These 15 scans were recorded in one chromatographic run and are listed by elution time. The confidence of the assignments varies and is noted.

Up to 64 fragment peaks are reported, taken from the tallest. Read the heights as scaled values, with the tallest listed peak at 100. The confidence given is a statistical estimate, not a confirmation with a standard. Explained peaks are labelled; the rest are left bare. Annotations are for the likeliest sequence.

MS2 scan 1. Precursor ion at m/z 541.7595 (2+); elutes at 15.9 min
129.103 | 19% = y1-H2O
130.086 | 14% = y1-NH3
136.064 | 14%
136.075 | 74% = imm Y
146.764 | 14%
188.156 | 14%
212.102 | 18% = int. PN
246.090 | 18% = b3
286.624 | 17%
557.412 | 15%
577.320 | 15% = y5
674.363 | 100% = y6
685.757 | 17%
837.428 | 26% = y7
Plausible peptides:
- GGMYPNKGMK | 90%
PTMs: none | Matched intensity: 76% | Order taken from the database: G1-M3, N6-K10

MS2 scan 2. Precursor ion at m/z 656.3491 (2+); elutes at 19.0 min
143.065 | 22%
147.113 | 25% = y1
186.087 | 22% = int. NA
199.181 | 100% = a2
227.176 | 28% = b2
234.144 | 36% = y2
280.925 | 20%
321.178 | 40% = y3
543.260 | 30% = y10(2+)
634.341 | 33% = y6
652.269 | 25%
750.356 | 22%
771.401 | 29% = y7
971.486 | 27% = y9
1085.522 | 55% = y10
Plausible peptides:
- LINAEHEAISSK | 99%
PTMs: none | Matched intensity: 83% | Order taken from the database: A4-E5, E7-I9

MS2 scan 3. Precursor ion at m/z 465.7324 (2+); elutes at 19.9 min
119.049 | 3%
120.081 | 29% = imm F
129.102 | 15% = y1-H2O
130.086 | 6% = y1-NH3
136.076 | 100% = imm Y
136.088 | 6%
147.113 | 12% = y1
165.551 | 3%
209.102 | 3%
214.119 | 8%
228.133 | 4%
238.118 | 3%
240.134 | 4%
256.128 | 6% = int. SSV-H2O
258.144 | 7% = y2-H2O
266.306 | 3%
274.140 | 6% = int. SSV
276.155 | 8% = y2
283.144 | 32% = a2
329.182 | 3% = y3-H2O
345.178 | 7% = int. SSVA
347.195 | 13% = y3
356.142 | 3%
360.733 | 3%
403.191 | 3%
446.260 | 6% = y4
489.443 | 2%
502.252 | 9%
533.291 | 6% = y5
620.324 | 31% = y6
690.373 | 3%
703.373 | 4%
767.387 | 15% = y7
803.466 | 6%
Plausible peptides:
- YFSSVAEK | 99%
PTMs: none | Matched intensity: 82% | Order taken from the database: none

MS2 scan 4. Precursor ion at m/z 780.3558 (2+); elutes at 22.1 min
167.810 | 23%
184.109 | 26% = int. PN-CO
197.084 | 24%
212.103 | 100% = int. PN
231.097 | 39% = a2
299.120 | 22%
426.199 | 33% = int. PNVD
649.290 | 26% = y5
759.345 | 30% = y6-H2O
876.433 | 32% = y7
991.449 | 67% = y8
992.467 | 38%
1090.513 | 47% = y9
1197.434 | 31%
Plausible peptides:
- EEPNVDVQMEQNK | 90%
PTMs: none | Matched intensity: 74% | Order taken from the database: E1-N4, V7-Q8, M9-K13

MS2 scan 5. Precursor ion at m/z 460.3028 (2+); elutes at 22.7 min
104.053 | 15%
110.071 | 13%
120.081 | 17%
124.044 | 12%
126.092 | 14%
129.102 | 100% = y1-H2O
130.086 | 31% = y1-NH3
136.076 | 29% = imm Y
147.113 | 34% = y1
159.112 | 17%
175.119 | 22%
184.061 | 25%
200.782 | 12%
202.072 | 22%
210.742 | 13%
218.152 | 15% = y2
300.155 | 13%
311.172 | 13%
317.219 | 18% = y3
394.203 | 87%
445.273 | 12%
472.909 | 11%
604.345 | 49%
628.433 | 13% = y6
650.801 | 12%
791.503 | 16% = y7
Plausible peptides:
- KYVVLVAK | 85%
- KYVVIVAK | 15%
Mass alone cannot separate the I and L versions.
PTMs: none | Matched intensity: 40% | Order taken from the database: V3-L5

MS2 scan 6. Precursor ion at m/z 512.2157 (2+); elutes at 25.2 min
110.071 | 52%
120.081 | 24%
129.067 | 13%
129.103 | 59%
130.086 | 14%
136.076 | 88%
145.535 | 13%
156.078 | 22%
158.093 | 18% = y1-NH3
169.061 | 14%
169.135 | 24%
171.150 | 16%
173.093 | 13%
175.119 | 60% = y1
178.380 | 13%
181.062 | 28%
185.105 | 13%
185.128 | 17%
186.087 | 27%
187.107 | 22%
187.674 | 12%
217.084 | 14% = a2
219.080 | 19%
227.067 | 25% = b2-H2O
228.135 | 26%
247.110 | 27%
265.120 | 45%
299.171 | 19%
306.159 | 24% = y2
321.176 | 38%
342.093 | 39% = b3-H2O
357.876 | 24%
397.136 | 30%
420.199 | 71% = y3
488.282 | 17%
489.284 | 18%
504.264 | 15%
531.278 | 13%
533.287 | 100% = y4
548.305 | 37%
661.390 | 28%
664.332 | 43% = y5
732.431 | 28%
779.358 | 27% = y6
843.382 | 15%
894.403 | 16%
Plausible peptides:
- EDDMLNMR | 99%
PTMs: none | Matched intensity: 32% | Order taken from the database: E1-D2

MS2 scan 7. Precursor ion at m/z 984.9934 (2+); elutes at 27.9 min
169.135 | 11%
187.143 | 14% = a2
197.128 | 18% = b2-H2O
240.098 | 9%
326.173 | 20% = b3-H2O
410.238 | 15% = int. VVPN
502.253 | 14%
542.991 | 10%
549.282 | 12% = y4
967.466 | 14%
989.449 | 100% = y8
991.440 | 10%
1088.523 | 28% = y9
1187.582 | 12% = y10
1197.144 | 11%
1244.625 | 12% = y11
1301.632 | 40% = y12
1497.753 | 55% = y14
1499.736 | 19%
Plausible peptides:
- LTEQPVGGVVPNNDC[Carbamidomethyl]ITR | 90%
PTMs: carbamidomethylation on C15 | Matched intensity: 77% | Order taken from the database: L1-Q4, P5-V6, P11-D14, C15-R18

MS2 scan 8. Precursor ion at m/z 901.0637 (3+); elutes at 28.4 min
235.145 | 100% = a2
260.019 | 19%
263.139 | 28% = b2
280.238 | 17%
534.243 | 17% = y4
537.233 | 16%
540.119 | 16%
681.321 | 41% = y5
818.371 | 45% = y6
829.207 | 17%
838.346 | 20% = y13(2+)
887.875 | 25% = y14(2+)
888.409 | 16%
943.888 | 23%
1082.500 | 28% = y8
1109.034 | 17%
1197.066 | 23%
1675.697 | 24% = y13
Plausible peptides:
- YVTGTNYQVSNYNDTYHFNNMR | 90%
PTMs: none | Matched intensity: 67% | Order taken from the database: Y1-V2, T3-Q8, S10-D14, T15-Y16, N19-R22

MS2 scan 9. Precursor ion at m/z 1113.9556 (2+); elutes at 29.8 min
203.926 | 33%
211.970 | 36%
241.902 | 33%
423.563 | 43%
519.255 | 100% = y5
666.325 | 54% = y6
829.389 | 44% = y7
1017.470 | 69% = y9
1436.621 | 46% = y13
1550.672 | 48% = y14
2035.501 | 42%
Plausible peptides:
- DGNENFNNSSMTSYFSNNGK | 90%
PTMs: none | Matched intensity: 66% | Order taken from the database: D1-F6, N8-M11, T12-S13, S16-K20

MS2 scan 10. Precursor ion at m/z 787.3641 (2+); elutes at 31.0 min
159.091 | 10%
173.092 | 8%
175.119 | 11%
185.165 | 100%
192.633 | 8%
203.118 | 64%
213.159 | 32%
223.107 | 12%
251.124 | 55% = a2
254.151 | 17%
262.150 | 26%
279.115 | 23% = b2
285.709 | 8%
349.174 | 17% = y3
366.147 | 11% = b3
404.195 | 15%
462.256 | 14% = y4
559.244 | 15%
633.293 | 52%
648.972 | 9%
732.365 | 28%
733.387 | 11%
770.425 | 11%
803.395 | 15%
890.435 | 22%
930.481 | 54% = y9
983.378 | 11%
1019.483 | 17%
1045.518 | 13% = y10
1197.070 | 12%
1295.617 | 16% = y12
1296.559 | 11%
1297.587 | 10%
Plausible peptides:
- FMSYDPNGSIISDK | 90%
PTMs: none | Matched intensity: 27% | Order taken from the database: F1-M2, P6-I10, S12-K14

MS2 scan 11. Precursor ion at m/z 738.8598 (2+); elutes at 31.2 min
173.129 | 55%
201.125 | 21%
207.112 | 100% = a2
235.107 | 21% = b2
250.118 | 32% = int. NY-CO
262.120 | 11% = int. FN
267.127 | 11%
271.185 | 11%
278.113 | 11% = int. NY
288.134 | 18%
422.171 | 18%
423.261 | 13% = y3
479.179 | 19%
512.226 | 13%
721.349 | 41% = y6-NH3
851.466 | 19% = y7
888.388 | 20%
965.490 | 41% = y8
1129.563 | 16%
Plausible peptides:
- SFNYNINSNYLK | 90%
PTMs: none | Matched intensity: 59% | Order taken from the database: S1-F2, N3-Y4, I6-N9, Y10-K12

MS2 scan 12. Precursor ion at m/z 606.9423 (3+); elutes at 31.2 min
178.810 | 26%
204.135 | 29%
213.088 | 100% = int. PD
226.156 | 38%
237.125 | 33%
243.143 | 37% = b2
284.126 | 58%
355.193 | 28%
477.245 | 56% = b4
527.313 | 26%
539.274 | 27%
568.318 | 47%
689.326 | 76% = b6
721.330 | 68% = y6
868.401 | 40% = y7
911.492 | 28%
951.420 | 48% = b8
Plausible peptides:
- NKFSPDFDFNTNNMK | 90%
PTMs: none | Matched intensity: 55% | Order taken from the database: N1-K2, F3-S4, P5-D6, F7-D8, N10-K15

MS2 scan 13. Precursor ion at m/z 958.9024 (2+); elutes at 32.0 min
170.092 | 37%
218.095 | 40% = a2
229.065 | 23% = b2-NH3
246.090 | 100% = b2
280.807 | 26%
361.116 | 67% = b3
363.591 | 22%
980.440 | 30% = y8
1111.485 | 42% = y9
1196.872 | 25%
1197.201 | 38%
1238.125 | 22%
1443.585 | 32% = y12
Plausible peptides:
- NMDISNMMNNNENFTK | 90%
PTMs: none | Matched intensity: 66% | Order taken from the database: N1-M2, S5-M7, N9-K16

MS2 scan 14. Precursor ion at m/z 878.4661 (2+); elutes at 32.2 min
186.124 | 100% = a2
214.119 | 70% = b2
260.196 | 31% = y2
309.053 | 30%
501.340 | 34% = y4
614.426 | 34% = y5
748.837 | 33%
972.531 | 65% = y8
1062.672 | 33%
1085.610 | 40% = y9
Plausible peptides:
- NVNNTQINEDIQIIK | 90%
PTMs: none | Matched intensity: 80% | Order taken from the database: N1-V2, N3-Q6, N8-D10, Q12-I13, I14-K15

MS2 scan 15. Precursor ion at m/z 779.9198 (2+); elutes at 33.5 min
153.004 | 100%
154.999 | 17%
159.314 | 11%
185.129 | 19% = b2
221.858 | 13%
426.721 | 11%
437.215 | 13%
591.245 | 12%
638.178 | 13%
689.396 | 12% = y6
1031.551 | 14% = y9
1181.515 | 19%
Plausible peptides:
- IAETLNIDESVLNK | 60%

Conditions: The study asks how the CCCH zinc finger protein MD3 controls male gametocyte development in Plasmodium falciparum. Proximity labelling (BioID) of MD3 in gametocytes, followed by mass spectrometry of the biotinylated proteins, was used to map its interaction network. Sample conditions: organism: Plasmodium falciparum. The proteins underwent trypsin digestion. Fragment ions were generated by HCD.